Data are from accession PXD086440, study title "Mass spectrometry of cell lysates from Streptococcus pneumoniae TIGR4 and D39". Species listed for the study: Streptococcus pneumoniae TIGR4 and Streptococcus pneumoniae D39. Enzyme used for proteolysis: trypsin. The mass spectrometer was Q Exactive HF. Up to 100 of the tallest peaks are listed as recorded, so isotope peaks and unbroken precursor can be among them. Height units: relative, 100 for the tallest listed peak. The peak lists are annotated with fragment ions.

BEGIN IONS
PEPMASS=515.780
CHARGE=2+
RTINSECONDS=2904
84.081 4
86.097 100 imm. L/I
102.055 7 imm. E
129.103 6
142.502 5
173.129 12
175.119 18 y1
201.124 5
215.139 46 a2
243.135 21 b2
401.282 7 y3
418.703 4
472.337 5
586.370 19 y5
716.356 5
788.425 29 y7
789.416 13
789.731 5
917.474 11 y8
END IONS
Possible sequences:
#1 IESDNALLR (0.99)
Mods: none
Elemental formula: C43H75N13O16
Bond coverage: 5 of 8
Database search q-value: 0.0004
Taxon: Streptococcus pneumoniae
Measured neutral mass: 1029.545 Da
Stretches of unproven order: S3-D4, N5-A6